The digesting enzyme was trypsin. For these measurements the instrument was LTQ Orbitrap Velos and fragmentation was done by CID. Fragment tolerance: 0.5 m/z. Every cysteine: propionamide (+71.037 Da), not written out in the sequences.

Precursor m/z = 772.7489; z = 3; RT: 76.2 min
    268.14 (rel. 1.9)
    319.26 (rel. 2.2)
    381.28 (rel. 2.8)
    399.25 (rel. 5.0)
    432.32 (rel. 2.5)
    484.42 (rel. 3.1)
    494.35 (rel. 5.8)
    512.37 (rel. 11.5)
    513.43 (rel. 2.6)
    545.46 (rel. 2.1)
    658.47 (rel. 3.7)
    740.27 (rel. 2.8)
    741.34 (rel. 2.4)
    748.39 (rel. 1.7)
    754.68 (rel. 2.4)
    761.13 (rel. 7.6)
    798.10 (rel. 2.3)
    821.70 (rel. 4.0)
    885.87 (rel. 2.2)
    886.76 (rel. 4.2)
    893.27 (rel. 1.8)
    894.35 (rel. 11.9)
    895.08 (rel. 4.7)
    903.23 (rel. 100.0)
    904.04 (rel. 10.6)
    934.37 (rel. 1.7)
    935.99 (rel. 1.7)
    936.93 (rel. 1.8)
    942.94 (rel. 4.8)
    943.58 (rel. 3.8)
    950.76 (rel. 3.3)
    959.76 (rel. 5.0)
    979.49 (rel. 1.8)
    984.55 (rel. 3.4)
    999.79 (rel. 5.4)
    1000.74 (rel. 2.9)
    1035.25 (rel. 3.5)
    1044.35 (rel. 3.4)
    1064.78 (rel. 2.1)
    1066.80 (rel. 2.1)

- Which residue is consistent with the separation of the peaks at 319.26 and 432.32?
  The separation is 113.06, consistent with leucine or isoleucine (L/I) at residue mass 113.08.

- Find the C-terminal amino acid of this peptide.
  The residue is lysine (K).

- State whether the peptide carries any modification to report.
  None.

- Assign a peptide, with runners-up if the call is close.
  IATLIPIDGNDENEYLLLATK [confident, 99%]

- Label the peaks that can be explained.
  y3 at 319.26 | y4 at 432.32 | y5 at 545.46 | y6 at 658.47 | y14(2+) at 798.10 | y16(2+) at 903.23 | y17(2+) at 959.76 | y19(2+) at 1066.80 | b4 at 399.25 | b5 at 512.37 | b17(2+) at 942.94 | b18(2+) at 999.79 | b19(2+) at 1035.25 | b4-18 at 381.28 | b5-18 at 494.35 | a5 at 484.42 | b5 M+1 at 513.43